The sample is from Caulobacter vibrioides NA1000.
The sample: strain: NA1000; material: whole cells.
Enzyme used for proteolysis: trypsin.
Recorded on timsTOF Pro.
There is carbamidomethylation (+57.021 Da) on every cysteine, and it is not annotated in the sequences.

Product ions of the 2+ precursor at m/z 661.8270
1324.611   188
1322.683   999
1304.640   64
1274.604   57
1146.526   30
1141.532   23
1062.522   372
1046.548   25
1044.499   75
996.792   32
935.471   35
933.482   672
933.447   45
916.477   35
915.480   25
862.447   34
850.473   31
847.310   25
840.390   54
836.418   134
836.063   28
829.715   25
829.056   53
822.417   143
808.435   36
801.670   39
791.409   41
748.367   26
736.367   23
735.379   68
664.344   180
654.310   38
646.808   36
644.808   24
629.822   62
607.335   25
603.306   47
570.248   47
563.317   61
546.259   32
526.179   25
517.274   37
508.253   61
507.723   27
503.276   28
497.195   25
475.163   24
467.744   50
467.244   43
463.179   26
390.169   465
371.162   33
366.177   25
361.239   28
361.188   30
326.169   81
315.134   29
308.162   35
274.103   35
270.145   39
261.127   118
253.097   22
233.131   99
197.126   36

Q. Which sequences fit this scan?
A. M(ox)IEPTAGVFEGR (almost certain, 99%)

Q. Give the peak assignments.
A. 233.13 is a2 | 261.13 is b2 | 270.15 is internal PTA | 361.19 is y3 | 390.17 is b3 | 467.24 is y9^2 | 467.74 is y9^2 M+1 | 508.25 is y4 | 664.34 is y6 | 735.38 is y7 | 933.48 is y9 | 1062.52 is y10

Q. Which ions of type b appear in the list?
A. b2 and b3.

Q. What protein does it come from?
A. Short-chain acyl-CoA hydrolase (CCNA_03342, A0A0H3CC32), residues 1 to 12.

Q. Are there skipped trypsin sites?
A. Zero missed sites.